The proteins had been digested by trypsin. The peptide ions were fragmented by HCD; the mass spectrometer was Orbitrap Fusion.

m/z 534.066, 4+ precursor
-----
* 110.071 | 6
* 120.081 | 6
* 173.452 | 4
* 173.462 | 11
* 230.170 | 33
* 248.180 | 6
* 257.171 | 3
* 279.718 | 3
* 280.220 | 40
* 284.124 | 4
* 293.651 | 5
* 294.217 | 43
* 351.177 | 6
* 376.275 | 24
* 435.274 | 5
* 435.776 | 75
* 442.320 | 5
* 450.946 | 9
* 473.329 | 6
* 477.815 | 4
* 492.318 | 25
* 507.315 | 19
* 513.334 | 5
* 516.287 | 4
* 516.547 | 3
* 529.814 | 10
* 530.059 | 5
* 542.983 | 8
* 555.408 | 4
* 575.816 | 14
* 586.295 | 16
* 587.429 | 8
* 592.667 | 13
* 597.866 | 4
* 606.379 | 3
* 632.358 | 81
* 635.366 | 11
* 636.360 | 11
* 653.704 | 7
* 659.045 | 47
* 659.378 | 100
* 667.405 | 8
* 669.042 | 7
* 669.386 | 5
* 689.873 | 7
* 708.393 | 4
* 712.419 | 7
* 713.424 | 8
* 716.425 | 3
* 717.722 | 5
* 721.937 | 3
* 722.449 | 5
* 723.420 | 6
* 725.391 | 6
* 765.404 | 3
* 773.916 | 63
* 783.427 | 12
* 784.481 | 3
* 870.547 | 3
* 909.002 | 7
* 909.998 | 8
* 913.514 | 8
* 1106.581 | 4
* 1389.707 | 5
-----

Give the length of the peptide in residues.
12 residues long.

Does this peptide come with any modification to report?
Yes. Mods: a TMT 6/10/11-plex tag on the N-terminus, a TMT 6/10/11-plex tag on K1 and a TMT 6/10/11-plex tag on K12.

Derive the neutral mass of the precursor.
By the relation M = (m/z − 1.00728) × 4, M is 2132.235 Da.

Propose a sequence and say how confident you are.
[TMT6plex]-K[TMT6plex]PADIPNRFEMK[TMT6plex] (prob. 0.99)

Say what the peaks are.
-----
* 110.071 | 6 n/a
* 120.081 | 6 Imm-F
* 173.452 | 4 n/a
* 173.462 | 11 n/a
* 230.170 | 33 whole tag
* 248.180 | 6 n/a
* 257.171 | 3 n/a
* 279.718 | 3 n/a
* 280.220 | 40 n/a
* 284.124 | 4 int. PAD
* 293.651 | 5 n/a
* 294.217 | 43 b1++
* 351.177 | 6 n/a
* 376.275 | 24 y1+
* 435.274 | 5 n/a
* 435.776 | 75 b4++
* 442.320 | 5 n/a
* 450.946 | 9 b8+++
* 473.329 | 6 n/a
* 477.815 | 4 n/a
* 492.318 | 25 b5++
* 507.315 | 19 y2+
* 513.334 | 5 n/a
* 516.287 | 4 n/a
* 516.547 | 3 n/a
* 529.814 | 10 prec-NH3++++
* 530.059 | 5 n/a
* 542.983 | 8 b10+++
* 555.408 | 4 n/a
* 575.816 | 14 y7++
* 586.295 | 16 n/a
* 587.429 | 8 b1+
* 592.667 | 13 n/a
* 597.866 | 4 b7++
* 606.379 | 3 n/a
* 632.358 | 81 y8++
* 635.366 | 11 n/a
* 636.360 | 11 y3+
* 653.704 | 7 n/a
* 659.045 | 47 n/a
* 659.378 | 100 n/a
* 667.405 | 8 b8-NH3++
* 669.042 | 7 n/a
* 669.386 | 5 n/a
* 689.873 | 7 y9++
* 708.393 | 4 n/a
* 712.419 | 7 n/a
* 713.424 | 8 n/a
* 716.425 | 3 n/a
* 717.722 | 5 n/a
* 721.937 | 3 n/a
* 722.449 | 5 n/a
* 723.420 | 6 n/a
* 725.391 | 6 y10++
* 765.404 | 3 n/a
* 773.916 | 63 y11++
* 783.427 | 12 y4+
* 784.481 | 3 n/a
* 870.547 | 3 b4+
* 909.002 | 7 n/a
* 909.998 | 8 n/a
* 913.514 | 8 n/a
* 1106.581 | 4 n/a
* 1389.707 | 5 n/a
-----

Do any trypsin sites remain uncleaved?
The count is 1, after R8.